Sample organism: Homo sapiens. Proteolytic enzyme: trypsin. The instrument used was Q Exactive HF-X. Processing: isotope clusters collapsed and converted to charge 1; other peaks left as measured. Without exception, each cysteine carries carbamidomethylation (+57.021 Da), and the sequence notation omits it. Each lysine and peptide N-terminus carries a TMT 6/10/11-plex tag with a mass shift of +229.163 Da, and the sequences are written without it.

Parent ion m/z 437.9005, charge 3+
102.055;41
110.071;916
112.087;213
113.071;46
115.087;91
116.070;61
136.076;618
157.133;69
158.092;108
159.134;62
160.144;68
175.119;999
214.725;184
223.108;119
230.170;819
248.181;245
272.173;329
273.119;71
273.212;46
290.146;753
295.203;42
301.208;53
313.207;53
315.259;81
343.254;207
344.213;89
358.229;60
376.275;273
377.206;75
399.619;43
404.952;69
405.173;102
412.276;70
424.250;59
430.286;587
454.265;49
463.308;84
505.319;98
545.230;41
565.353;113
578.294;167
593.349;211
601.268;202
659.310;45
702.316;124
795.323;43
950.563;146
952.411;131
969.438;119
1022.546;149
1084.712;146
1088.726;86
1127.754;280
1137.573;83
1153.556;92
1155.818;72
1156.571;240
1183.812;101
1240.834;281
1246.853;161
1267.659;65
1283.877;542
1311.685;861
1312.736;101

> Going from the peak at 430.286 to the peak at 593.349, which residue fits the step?
The observed gap, 163.063, agrees with the residue mass of tyrosine (Y), 163.063.

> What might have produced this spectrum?
LSYTGRDDR [99%]

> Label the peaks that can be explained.
y1 +R 175.119; y2 +D 290.146; y3 +D 405.173; y8 969.438; b1 +L 343.254; b2 +S 430.286; b3 +Y 593.349; b6^2 +TGR 454.265; b7 +D 1022.546; b8 +D 1137.573; y1-NH3 158.092; y2-NH3 273.119; y5-NH3 601.268; y6-NH3 702.316; y8-NH3 952.411; b2-H2O 412.276; a1 315.259; a3 565.353; prec 1311.685; imm R-NH3 112.087; imm Y 136.076; intact tag 230.170

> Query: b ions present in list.
b1, b2, b3, b6, b7 and b8.